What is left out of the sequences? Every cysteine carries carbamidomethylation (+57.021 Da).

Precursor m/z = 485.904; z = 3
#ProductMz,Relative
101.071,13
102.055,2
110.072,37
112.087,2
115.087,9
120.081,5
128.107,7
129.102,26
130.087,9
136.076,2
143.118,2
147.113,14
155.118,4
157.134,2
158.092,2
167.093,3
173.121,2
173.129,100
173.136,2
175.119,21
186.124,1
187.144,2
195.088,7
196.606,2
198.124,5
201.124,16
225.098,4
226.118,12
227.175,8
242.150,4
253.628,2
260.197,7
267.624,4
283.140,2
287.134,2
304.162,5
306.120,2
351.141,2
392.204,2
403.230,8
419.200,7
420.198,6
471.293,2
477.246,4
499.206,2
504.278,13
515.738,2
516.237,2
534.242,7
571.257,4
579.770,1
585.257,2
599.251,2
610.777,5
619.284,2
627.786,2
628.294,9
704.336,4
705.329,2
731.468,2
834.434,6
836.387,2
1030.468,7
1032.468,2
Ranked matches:
#1 TVPQGHNW[+31.9898]TVER | very likely
PTMs: dioxidation on W8
Elemental formula: C62H94N20O21
Theoretical neutral mass: 1454.6902 Da
Bonds covered: 8 of 11
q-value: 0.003
Protein match: Protein QmcA (VSAL_II0280, B6EQQ6)
Protein positions: 26-37
Protein's organism: Aliivibrio salmonicida
Measured neutral mass: 1454.690 Da
What each peak is: 173.129 (a2), 110.072 (imm. H), 175.119 (y1), 201.124 (b2), 101.071 (imm. Q), 504.278 (y4), 226.118 (int. PQ), 628.294 (y10 2+), 403.230 (y3), 195.088 (int. GH), 1030.468 (y8), 419.200 (y10 3+), 534.242 (int. PQGHN), 420.198 (int. PQGH), 198.124 (int. PQ-CO), 304.162 (y2), 571.257 (y9-NH3 2+), 704.336 (y5-H2O), 167.093 (int. GH-CO), 283.140 (int. PQG), 102.055 (imm. E), 516.237 (y8 2+ isotope), 836.387 (y6), 158.092 (y1-NH3), 619.284 (y10-H2O 2+), 515.738 (y8 2+), 287.134 (y2-NH3), 112.087 (imm. R-NH3), 579.770 (y9 2+)

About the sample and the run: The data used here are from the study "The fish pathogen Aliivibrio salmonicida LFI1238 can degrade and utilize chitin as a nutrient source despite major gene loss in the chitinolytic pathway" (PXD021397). Sample organism: Aliivibrio salmonicida LFI1238. The sample: strain: LFI1238; medium: minimal medium with 1% beta-chitin as sole carbon source; time: mid-exponential phase. Cleavage enzyme: trypsin. Run on Q Exactive, fragmented with HCD.